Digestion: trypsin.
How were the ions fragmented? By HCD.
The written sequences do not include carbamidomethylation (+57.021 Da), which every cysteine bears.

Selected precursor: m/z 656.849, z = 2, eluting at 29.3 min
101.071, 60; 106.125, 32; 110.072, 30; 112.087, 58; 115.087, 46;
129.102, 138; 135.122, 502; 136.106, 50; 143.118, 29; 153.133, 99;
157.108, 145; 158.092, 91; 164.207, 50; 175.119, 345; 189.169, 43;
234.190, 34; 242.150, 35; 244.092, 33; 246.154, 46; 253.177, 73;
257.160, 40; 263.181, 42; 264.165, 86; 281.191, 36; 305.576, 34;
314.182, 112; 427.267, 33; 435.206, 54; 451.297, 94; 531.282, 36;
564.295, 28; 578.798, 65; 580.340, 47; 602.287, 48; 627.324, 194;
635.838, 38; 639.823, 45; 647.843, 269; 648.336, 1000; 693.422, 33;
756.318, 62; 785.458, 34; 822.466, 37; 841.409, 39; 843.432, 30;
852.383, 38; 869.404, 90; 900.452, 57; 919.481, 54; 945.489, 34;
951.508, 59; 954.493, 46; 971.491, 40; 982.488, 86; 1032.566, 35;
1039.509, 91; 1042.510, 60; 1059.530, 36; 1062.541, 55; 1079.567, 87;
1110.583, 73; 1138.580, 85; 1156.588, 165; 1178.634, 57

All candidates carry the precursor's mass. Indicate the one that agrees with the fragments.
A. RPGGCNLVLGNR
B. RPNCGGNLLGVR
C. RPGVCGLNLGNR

Selected: B, RPNCGGNLLGVR. Count the b and y ions that match: 7 for A, 12 for B and 5 for C.

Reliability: 99%
Peak labels:
| m/z | ion |
|---|---|
| 112.09 | immonium R-NH3 |
| 157.11 | y1-H2O |
| 158.09 | y1-NH3 |
| 175.12 | y1 |
| 257.16 | y2-NH3 |
| 314.18 | y3-NH3 |
| 427.27 | y4-NH3 |
| 435.21 | b8++ |
| 578.80 | y11++ |
| 647.84 | precursor-H2O++ |
| 648.34 | precursor-NH3++ |
| 756.32 | b7 |
| 785.46 | y8 |
| 841.41 | a8 |
| 852.38 | b8-NH3 |
| 869.40 | b8 |
| 945.49 | y9 |
| 954.49 | a9 |
| 982.49 | b9 |
| 1039.51 | b10 |
| 1042.51 | y10-NH3 |
| 1059.53 | y10 |
| 1110.58 | a11 |
| 1138.58 | b11 |
| 1156.59 | y11 |